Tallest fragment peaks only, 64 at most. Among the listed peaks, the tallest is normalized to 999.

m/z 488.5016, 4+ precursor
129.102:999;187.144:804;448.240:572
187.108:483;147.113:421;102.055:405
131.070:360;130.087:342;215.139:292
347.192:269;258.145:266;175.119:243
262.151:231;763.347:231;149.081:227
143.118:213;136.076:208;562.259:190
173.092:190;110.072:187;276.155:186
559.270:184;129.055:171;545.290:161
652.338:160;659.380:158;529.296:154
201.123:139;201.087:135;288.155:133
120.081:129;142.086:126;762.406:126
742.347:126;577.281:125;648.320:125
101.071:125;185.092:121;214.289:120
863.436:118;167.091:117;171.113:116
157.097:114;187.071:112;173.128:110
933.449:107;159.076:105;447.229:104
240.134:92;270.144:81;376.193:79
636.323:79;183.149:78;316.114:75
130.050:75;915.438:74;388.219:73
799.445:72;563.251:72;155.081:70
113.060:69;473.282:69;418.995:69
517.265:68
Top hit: TLKGETTTK[+58.0055]AVDAETAEK 65%
Measured neutral mass: 1949.977 Da
Fragment annotation: E immonium at 102.055, y1-H2O at 129.102, y1-NH3 at 130.087, y1 at 147.113, a2 at 187.144, b2 at 215.139, y2-H2O at 258.145, y2 at 276.155, internal DAE at 316.114, y3 at 347.192, y4 at 448.240, b5 at 529.296, b10++ at 545.290, y5-H2O at 559.270, y5 at 577.281, y6 at 648.320, b12++ at 652.338, y7 at 763.347, y9-H2O at 915.438, y9 at 933.449

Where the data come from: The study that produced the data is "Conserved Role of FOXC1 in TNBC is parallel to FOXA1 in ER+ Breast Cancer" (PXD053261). The sample material stems from Homo sapiens. Experimental condition: strain: BT-549; material: cells (chromatin lysate); health: triple-negative breast cancer; medium: RPMI 1640 with 10% FBS; treatment: anti-FOXC1 pull-down; extract: RIME immunoprecipitation, on-bead tryptic digest. Digestion was done with trypsin. Instrument = Q Exactive HF; fragmentation = HCD.